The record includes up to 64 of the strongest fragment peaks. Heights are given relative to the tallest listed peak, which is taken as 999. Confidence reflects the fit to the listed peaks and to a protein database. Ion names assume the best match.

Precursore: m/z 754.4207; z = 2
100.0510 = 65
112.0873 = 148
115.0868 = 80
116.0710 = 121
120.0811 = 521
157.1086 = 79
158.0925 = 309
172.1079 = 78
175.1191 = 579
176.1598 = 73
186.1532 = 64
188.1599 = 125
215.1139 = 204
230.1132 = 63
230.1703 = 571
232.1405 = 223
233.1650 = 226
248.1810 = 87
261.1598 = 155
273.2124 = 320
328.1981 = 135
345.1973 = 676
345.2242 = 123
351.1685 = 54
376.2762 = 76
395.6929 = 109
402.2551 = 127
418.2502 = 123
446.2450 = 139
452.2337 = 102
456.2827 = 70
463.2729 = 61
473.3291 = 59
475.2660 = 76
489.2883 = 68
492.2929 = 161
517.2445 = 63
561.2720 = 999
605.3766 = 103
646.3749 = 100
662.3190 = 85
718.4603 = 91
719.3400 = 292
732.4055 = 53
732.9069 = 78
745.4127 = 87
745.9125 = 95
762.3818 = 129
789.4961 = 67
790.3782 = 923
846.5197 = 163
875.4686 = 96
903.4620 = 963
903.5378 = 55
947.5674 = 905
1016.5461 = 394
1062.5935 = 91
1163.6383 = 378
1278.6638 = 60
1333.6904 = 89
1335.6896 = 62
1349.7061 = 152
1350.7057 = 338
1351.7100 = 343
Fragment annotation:
ion	m/z
y1 +R	175.1191
y2 +G	232.1405
y3 +I	345.2242
y4 +F	492.2929
y5 +L	605.3766
y6 +L	718.4603
y7 +A	789.4961
y8 +G	846.5197
y9 +T	947.5674
y10 +D	1062.5935
y11 +T	1163.6383
b1 +(tmt)-D	345.1973
b2 +T	446.2450
b3 +D	561.2720
b4 +T	662.3190
b5 +G	719.3400
b6 +A	790.3782
b7 +L	903.4620
b8 +L	1016.5461
y1-18	157.1086
y1-17	158.0925
y2-17	215.1139
y3-17	328.1981
y4-17	475.2660
a2	418.2502
a6	762.3818
a7	875.4686
p-18^2	745.4127
p-17^2	745.9125
int(TGA)	230.1132
int(LF-28)	233.1650
int(LF)	261.1598
Imm-R-17	112.0873
Imm-F	120.0811
intact tag	230.1703
Possible sequences: {"(tmt)-DTDTGALLFIGR": "confident, 99%"}
Modified residues: a TMT 6/10/11-plex tag on the N-terminus; Molecular formula: C64[13C]4H111N16[15N]O21; Calculated mass: 1506.8245 Da; Matched intensity: 77%; Cleavages seen: 11 of 11; From protein: Pigment epithelium-derived factor (Serpinf1, P97298); Location: 399-410

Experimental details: Taxon: Mus musculus. Recorded for this sample: strain: C57BL/6 background; material: tibialis anterior muscle; health: mixed: healthy and Duchenne muscular dystrophy models; time: 80 weeks of age; multiplexed genotypes: wild type, mdx, mdx52 (3 mice each); fraction: IEF fraction 18. Proteins were cut into peptides with trypsin. Data were collected with HCD fragmentation on Q Exactive.